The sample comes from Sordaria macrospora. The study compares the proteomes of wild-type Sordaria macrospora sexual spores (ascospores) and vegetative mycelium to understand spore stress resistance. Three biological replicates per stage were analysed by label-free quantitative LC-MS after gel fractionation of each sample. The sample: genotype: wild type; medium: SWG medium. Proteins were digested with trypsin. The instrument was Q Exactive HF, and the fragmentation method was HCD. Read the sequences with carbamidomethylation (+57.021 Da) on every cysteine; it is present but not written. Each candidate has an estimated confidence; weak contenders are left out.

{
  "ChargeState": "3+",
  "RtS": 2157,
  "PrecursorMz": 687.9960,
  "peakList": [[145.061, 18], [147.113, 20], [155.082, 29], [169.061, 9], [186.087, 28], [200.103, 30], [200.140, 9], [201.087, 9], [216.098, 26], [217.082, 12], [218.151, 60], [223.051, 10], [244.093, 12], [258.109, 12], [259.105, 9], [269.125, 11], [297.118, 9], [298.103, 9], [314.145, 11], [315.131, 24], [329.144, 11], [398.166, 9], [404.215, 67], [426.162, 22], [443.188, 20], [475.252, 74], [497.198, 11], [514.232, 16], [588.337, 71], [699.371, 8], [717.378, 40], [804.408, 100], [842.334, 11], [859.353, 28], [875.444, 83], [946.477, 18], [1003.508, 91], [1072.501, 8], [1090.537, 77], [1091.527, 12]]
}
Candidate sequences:
#1 GAANEASSGNLSGAASELAGEAK (secure)
Mods: none | Elemental formula: C82H136N26O36 | Calculated monoisotopic mass: 2060.9611 Da | Precursor error: +2.5 ppm | Intensity explained: 91% | Backbone bonds with an ion: 16 of 22 | Taxon: Sordaria macrospora | Observed mass: 2060.966 Da
Peak labels: 804.408 y8; 1003.508 y11; 875.444 y9; 1090.537 y12; 475.252 y5; 588.337 y6; 404.215 y4; 218.151 y2; 717.378 y7; 200.103 b3; 859.353 b10; 186.087 internal AN; 216.098 internal SGA; 315.131 internal ANE; 426.162 b5-17; 147.113 y1; 443.188 b5; 946.477 y10; 145.061 internal SG; 514.232 b6; 244.093 internal NE; 217.082 internal SE; 258.109 internal AGE; 497.198 b6-17; 842.334 b10-17; 329.144 internal AGEA; 314.145 b4; 200.140 y2-18; 201.087 internal EA; 297.118 b4-17; 259.105 internal SGN; 699.371 y7-18